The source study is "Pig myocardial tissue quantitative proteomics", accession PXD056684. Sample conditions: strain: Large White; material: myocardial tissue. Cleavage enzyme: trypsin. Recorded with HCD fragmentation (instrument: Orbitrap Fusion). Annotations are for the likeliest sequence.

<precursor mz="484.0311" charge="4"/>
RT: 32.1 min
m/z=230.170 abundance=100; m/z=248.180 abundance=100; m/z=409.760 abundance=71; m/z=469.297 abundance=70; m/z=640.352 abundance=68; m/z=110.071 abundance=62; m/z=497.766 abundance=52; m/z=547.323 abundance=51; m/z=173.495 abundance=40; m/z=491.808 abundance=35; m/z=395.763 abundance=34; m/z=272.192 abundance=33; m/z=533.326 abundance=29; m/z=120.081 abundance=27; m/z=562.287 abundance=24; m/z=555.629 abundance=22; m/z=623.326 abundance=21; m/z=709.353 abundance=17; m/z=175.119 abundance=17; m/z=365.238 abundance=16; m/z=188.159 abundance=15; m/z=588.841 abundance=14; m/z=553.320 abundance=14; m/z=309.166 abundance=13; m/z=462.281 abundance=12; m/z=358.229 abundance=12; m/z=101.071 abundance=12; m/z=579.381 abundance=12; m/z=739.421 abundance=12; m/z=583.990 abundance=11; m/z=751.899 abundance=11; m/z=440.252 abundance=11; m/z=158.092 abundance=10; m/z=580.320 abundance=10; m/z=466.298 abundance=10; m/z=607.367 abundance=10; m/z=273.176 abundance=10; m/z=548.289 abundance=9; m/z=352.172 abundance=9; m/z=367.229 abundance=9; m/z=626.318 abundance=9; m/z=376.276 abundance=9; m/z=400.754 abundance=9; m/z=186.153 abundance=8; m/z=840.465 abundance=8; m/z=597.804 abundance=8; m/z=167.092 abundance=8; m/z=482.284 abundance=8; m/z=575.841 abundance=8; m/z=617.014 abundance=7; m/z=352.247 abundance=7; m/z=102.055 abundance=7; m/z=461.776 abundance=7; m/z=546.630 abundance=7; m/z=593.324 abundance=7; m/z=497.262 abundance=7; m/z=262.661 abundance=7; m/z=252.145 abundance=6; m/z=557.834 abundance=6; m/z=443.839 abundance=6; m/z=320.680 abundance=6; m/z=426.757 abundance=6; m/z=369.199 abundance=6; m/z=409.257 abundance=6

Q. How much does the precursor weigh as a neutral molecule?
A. The value is 1932.095 Da, the product of (m/z − 1.00728) and 4.

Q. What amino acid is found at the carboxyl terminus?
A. Arginine, R.

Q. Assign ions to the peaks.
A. 101.071 (Imm-Q) | 110.071 (Imm-H) | 120.081 (Imm-F) | 158.092 (y(1)-NH3) | 175.119 (y(1)) | 230.170 (cleaved tag) | 320.680 (y(5)²⁺) | 352.172 (y(2)-NH3) | 369.199 (y(2)) | 400.754 (b(4)-H2O²⁺) | 409.760 (b(4)²⁺) | 482.284 (y(3)) | 547.323 (b(6)²⁺) | 553.320 (y(4)) | 588.841 (b(7)-H2O²⁺) | 623.326 (y(5)-NH3) | 640.352 (y(5)) | 739.421 (y(6)) | 840.465 (y(7))

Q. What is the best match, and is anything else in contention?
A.
1. (tmt)-K(tmt)GSSFQTVSALH(cam)R	probable, 90%

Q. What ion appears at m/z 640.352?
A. What appears at m/z 640.352 is y(5), namely the last 5 residues (SALHR), charge 1+.

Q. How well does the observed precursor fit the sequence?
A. A theoretical m/z of 484.0309 puts the error at +0.3 ppm.

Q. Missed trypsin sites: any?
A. No cut occurred after K1, so the count is 1.